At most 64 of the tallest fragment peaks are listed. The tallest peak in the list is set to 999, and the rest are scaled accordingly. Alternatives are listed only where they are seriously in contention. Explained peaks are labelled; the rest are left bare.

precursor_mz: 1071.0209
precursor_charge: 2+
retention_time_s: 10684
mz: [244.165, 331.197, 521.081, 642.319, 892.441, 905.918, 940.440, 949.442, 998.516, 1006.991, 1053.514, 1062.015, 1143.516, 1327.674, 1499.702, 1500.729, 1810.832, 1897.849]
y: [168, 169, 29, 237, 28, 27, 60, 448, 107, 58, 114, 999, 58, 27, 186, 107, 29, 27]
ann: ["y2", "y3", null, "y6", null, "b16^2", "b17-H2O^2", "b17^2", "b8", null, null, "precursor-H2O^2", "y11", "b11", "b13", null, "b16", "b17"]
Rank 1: ELLEELRDSLEGDSSHSPK (probable)
Chemical formula: C89H145N25O36
Calculated monoisotopic mass: 2140.0284 Da
Cleavages seen: 5 of 18
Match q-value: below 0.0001
Precursor neutral mass: 2140.027 Da
Residues whose order the peaks leave open: E1-D8, S9-E11, G12-D13, S14-H16, P18-K19

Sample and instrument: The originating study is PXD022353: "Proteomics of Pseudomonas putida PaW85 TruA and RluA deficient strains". Biological source: Pseudomonas putida KT2440. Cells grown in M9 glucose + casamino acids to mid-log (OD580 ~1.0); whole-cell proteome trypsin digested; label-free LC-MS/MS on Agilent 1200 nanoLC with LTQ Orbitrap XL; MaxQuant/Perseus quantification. The sample: strain: PaW85 (KT2440 isogenic); material: whole cells; genotype: wild type; medium: M9 glucose + casamino acids; time: mid-log phase. Proteolysis: trypsin. The experiment used LTQ Orbitrap XL as its mass spectrometer.